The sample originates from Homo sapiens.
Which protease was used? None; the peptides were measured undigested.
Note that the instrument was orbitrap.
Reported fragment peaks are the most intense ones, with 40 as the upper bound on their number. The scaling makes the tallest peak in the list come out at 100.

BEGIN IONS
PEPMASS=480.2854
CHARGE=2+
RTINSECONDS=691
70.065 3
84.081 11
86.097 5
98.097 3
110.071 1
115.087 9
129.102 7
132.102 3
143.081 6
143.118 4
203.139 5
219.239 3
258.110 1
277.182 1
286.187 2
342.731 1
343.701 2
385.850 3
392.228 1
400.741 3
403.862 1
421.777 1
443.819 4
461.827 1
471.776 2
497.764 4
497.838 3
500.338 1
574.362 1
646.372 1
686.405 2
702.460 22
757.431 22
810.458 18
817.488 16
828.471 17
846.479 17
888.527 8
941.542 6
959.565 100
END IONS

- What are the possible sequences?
  AADKRSKAL (confidence 99%)

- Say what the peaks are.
  imm(K-NH3)	84.08
imm(L/I)	86.10
a2+	115.09
y1+	132.10
b2+	143.08
y2+	203.14
b3+	258.11
y6-H2O++	342.73
y7-NH3++	400.74
precursor-NH3++	471.78
y5+	574.36
y6+	702.46
b7+	757.43
b8-H2O+	810.46
y7+	817.49
b8+	828.47
y8+	888.53
precursor+	959.57

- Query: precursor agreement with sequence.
  The theoretical value, m/z 480.2853, yields a relative error of +0.3 ppm.

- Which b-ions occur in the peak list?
  b2, b3, b7 and b8.

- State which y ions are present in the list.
  y1, y2, y5, y6, y7 and y8.